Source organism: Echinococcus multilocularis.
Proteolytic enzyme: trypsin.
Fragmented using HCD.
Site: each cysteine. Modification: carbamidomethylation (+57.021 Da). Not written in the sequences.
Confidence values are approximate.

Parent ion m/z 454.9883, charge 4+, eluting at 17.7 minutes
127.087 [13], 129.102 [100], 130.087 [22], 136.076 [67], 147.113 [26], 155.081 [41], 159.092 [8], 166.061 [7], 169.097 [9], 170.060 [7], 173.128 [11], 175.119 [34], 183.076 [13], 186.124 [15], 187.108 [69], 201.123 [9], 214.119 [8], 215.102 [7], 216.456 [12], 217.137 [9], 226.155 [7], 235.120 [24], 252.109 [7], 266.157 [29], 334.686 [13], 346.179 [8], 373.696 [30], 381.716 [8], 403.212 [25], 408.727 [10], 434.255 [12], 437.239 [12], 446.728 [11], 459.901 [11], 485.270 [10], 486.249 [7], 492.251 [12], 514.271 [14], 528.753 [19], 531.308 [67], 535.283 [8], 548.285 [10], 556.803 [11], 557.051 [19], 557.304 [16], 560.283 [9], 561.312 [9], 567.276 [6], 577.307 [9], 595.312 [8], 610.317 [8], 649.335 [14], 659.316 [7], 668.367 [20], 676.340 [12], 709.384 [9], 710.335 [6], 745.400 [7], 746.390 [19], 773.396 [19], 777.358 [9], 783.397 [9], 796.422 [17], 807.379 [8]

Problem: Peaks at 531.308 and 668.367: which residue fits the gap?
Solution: The separation is 137.059, consistent with histidine (H) at residue mass 137.059.

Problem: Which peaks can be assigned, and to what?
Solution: 147.11 y1 +K | 434.26 y3 +MR | 531.31 y4 +P | 266.16 y4++ | 668.37 y5 +H | 334.69 y5++ | 783.40 y6 +D | 459.90 y11+++ | 492.25 y12+++ +P | 215.10 b2 +DV | 577.31 b5 +KPH | 346.18 b6++ +N | 129.10 y1-H2O | 130.09 y1-NH3 | 560.28 b5-NH3 | 773.40 b7-NH3 | 187.11 a2

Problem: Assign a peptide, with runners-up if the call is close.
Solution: DVKPHNVMIDHPMRK - 0.99

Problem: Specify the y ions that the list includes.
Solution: y1, y3, y4, y5, y6, y11 and y12.